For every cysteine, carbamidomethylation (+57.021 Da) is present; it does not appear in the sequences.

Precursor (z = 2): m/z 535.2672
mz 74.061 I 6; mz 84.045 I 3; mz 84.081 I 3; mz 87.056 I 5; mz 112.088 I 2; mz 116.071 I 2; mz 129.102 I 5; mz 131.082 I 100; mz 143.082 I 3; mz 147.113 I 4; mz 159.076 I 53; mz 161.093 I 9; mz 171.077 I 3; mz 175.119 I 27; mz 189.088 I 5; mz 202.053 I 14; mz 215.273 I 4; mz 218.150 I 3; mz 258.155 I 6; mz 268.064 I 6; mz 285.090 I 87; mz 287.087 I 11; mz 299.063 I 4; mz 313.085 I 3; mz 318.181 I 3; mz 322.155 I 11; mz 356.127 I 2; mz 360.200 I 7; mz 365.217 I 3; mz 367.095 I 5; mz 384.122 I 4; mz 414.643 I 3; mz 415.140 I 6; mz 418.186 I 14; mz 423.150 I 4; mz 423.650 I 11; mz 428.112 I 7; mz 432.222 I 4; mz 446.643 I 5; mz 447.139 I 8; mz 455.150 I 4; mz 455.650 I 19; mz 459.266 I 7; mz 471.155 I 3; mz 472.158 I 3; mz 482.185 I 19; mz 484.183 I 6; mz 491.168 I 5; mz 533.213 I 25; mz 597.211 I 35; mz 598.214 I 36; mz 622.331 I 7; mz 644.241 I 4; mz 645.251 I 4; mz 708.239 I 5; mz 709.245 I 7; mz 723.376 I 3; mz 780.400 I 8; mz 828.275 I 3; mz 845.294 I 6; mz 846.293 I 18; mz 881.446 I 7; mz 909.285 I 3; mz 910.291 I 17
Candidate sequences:
- TSTGTYVANR: 0.90
Modifications: none | Elemental formula: C44H72N14O17 | Error: -0.1 ppm | Bond coverage: 7 of 9 | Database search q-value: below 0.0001 | Neutral mass: 1068.520 Da
Peak assignments:
mz,ion
175.12,y1
161.09,a2
780.40,y7
881.45,y8
459.27,y4
360.20,y3
622.33,y5
74.06,a1
87.06,N immonium
189.09,b2
432.22,y8-H2O++
171.08,b2-H2O
723.38,y6
112.09,R-NH3 immonium

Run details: Material from Ectocarpus siliculosus was analysed. Sample details: strain: Ec32; material: histones from isolated nuclei; extract: acid-extracted histones, SDS-PAGE gel band, protease digest. The protease used was trypsin. Mass spectrometer Q Exactive HF-X, fragmentation HCD.